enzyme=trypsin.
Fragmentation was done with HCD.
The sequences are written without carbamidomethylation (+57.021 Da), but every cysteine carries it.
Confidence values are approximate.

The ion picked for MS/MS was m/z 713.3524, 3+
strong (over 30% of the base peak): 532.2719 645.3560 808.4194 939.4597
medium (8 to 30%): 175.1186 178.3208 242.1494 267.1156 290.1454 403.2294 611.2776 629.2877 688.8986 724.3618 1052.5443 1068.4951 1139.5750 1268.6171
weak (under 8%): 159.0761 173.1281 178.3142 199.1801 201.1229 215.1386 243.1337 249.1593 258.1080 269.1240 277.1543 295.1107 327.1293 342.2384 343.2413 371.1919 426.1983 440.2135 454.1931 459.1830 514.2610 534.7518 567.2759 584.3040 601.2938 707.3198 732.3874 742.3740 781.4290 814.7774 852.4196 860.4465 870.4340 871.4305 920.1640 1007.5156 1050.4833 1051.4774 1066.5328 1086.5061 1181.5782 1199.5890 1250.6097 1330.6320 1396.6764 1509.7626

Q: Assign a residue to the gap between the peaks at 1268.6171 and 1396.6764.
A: Here the gap is 128.0593, a match for glutamine (Q) with its residue mass of 128.0586.

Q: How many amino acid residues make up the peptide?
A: Residues: 19.

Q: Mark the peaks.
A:
m/z 159.0761: b2
m/z 173.1281: int(SL-28)
m/z 175.1186: y1
m/z 201.1229: int(SL)
m/z 215.1386: int(LE-28)
m/z 242.1494: int(LQ)
m/z 243.1337: int(LE)
m/z 249.1593: int(YL-28)
m/z 258.1080: int(QE)
m/z 267.1156: int(MY-28)
m/z 269.1240: b3-18
m/z 277.1543: int(YL)
m/z 290.1454: y2
m/z 295.1107: int(MY)
m/z 327.1293: b4-17
m/z 371.1919: int(LQE)
m/z 403.2294: y3
m/z 459.1830: b5
m/z 514.2610: y4-18
m/z 532.2719: y4
m/z 601.2938: a7
m/z 611.2776: b7-18
m/z 629.2877: b7
m/z 645.3560: y5
m/z 724.3618: b8-18
m/z 742.3740: b8
m/z 808.4194: y6
m/z 852.4196: b9-18
m/z 870.4340: b9
m/z 871.4305: b9 isotope
m/z 939.4597: y7
m/z 1052.5443: y8
m/z 1068.4951: b11-18
m/z 1086.5061: b11
m/z 1139.5750: y9
m/z 1181.5782: b12-18
m/z 1199.5890: b12
m/z 1250.6097: y10-18
m/z 1268.6171: y10
m/z 1330.6320: b13
m/z 1396.6764: y11
m/z 1509.7626: y12

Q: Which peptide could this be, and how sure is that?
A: GTQGDGILQESLMYLEIDR - near certain